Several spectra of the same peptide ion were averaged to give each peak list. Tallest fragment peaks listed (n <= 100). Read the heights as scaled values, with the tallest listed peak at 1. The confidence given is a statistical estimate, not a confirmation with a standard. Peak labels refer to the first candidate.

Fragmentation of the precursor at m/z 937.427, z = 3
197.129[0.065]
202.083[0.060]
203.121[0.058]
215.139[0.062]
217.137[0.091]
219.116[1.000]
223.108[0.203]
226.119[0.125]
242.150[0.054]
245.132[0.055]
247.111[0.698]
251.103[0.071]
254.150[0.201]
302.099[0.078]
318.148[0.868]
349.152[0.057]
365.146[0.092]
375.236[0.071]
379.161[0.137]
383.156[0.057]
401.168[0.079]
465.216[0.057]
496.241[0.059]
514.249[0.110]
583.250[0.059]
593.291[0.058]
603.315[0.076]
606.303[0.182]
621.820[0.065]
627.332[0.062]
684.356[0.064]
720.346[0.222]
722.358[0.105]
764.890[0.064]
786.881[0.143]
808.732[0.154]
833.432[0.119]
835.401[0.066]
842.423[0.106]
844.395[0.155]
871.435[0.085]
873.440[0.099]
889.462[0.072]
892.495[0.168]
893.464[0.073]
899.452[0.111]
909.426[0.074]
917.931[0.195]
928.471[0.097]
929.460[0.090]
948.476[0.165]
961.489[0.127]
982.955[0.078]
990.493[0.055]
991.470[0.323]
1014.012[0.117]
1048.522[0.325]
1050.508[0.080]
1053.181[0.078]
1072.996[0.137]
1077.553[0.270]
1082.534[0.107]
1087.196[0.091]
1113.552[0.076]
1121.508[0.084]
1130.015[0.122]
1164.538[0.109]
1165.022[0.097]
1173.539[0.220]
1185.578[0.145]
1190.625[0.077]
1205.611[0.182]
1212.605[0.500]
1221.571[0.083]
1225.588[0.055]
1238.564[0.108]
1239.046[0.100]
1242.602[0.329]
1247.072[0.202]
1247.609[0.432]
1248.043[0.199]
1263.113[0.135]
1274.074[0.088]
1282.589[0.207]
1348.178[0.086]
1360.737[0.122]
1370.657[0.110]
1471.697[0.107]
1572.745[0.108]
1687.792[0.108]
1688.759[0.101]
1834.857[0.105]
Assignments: y(3) at 375.236, y(5) at 606.303, y(6) at 720.346, y(7) at 833.432, y(8) at 961.489, y(9) at 1048.522, y(10) at 1185.578, y(10)++ at 593.291, y(11) at 1242.602, y(12) at 1370.657, y(13) at 1471.697, y(14) at 1572.745, y(14)++ at 786.881, y(15) at 1687.792, y(15)++ at 844.395, y(16) at 1834.857, y(16)++ at 917.931, y(17)++ at 991.470, y(18)++ at 1072.996, y(19)++ at 1130.015, y(20)++ at 1173.539, y(21)++ at 1247.072, y(22)++ at 1282.589, b(2) at 247.111, b(3) at 318.148, b(4) at 465.216, y(11)-NH3 at 1225.588, y(16)-NH3++ at 909.426, y(17)-NH3++ at 982.955, y(19)-NH3++ at 1121.508, y(20)-H2O++ at 1164.538, y(20)-NH3++ at 1165.022, y(22)-NH3++ at 1274.074, b(3)-CH4SO at 254.150, a(2) at 219.116, SN internal at 202.083, QI internal at 242.150, FSN internal at 349.152, SNY internal at 365.146
Hits: {"M(+15.99)VAFSNYFFDTTQGHSQINGC(+71.04)TVR": "firm"}
Mods: oxidation on M1 and propionamide on C21
Share of listed intensity explained: 55%
Bond coverage: 19 of 23
From protein: Tryptophanase (tnaA, P0A853)
Position in protein: 128-151
Order not fixed by the main ion series: M1-V2, G20-C21, T22-R24

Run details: Species of origin: Escherichia coli. The experiment used HCD for fragmentation.